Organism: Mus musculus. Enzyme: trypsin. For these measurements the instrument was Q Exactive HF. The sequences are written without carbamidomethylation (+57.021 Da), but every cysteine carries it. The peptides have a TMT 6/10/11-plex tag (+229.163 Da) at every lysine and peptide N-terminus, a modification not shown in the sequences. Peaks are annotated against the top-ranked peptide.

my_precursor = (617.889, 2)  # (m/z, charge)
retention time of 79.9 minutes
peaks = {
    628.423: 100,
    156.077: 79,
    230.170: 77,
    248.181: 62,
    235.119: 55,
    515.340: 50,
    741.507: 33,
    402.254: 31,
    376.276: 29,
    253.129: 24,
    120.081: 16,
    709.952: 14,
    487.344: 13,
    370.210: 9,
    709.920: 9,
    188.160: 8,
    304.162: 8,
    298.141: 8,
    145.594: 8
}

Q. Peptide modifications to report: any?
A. Negative.

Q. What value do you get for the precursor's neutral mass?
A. The value is 1233.763 Da, the product of (m/z − 1.00728) and 2.

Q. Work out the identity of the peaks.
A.
| m/z | ion |
|---|---|
| 156.08 | y1 |
| 230.17 | whole tag |
| 235.12 | y2-H2O |
| 253.13 | y2 |
| 402.25 | b2 |
| 487.34 | a3 |
| 515.34 | b3 |
| 628.42 | b4 |
| 741.51 | b5 |

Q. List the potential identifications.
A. ATLLLIQPH
Estimated confidence: near certain, 99%

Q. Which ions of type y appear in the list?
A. y1 and y2.

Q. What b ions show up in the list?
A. b2, b3, b4 and b5.

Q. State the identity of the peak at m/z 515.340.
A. For m/z 515.340, the assignment is b3: the first 3 residues (ATL), charge 1+.